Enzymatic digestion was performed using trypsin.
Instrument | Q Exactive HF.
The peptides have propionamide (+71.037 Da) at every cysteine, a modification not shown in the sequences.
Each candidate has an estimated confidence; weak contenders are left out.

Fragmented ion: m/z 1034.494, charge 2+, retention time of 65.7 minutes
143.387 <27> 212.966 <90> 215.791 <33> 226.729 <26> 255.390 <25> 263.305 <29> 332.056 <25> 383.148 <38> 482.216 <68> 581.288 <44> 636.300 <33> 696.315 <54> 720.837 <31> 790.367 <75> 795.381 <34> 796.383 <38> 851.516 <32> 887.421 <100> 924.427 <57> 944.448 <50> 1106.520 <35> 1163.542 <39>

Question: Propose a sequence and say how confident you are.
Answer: NMHVVDVELSGPPGPTGQSF, firm, 99%

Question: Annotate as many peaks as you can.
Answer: b3 = 383.148, b4 = 482.216, b5 = 581.288, y6 = 636.300, b6 = 696.315, y8 = 790.367, b7 = 795.381, y9 = 887.421, b8 = 924.427, y10 = 944.448, b10-H2O = 1106.520, b11-H2O = 1163.542

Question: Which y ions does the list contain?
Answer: y6, y8, y9 and y10.